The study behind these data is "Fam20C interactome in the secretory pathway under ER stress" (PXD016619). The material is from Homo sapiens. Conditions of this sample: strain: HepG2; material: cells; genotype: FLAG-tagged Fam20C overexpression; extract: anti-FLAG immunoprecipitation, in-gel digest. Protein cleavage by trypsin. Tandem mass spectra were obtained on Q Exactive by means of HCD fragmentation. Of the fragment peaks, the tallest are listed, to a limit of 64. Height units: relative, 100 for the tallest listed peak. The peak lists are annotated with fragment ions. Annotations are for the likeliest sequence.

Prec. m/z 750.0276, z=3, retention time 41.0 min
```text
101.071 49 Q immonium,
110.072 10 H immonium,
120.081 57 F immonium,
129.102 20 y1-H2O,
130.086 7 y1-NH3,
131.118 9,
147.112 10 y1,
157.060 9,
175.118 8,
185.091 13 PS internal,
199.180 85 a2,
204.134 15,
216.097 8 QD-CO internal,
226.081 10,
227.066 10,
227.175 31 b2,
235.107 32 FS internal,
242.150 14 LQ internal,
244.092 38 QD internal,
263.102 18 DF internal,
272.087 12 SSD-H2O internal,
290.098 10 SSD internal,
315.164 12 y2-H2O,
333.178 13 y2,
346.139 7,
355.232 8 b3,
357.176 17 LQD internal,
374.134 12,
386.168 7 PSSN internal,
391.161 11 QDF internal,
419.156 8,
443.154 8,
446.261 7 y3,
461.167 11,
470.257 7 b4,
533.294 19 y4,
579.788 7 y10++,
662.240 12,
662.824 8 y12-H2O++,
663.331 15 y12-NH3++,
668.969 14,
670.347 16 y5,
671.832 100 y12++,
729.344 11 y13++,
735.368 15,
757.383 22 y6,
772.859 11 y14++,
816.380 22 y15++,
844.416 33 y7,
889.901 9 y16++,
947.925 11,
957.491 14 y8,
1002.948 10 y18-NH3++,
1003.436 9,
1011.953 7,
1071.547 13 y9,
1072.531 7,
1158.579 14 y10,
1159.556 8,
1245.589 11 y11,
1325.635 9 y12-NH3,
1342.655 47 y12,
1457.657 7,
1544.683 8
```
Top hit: ILQDFSSDPSSNLSSHSLE(cam)K (prob. 75%)
Neutral mass: 2247.061 Da